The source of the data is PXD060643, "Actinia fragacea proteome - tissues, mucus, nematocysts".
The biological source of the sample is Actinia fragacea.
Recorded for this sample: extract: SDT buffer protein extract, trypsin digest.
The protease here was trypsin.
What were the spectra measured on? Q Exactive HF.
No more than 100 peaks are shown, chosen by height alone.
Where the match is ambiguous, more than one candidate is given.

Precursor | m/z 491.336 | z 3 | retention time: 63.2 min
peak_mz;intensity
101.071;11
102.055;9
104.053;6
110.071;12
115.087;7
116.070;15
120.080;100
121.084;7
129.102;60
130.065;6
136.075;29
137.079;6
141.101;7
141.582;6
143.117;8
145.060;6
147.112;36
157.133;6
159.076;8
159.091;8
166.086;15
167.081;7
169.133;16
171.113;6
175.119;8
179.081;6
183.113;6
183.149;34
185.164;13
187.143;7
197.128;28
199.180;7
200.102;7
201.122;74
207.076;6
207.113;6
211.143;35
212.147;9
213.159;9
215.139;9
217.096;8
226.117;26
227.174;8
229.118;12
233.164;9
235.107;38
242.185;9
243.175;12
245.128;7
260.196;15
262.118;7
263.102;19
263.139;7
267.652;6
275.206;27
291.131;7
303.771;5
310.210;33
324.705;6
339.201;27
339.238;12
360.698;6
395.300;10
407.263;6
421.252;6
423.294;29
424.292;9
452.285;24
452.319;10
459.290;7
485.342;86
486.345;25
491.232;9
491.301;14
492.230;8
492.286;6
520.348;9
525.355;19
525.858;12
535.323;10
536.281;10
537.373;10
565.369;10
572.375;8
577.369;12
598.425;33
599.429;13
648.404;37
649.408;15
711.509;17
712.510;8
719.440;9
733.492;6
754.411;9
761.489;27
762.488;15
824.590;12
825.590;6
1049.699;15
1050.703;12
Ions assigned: imm. Q (101.071), y1-H2O (129.102), y1 (147.112), a2 (183.149), b2 (211.143), b2 isotope (212.147), y4(2+) (243.175), y2 (275.206), b3 (310.210), int(IPQ) (339.201), int(PIK) (339.238), a4 (395.300), int(PVIP) (407.263), b4 (423.294), int(IPQL) (452.285), int(IPIK) (452.319), y4 (485.342), y4 isotope (486.345), b5 (520.348), y9(2+) (525.355), y9(2+) isotope (525.858), int(PVIPQ) (535.323), int(PQLII) (565.369), y5 (598.425), y5 isotope (599.429), b6 (648.404), b6 isotope (649.408), y6 (711.509), y6 isotope (712.510), a7 (733.492), b7 (761.489), b7 isotope (762.488), y7 (824.590), y7 isotope (825.590), y9 (1049.699), y9 isotope (1050.703)
Proposed peptide: LPVIPQLIIPIKK
Match probability: 0.98
Other candidates: n/a
Elemental formula: C73H130N16O15 | Calculated monoisotopic mass: 1470.9902 Da | Explained intensity: 49% | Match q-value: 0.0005 | Protein match: Parkin coregulated gene protein homolog (LOC116304252, A0A6P8IRP8) | Position in protein: 149-161 | Measured neutral mass: 1470.986 Da | Cleavage: one end was not made by the enzyme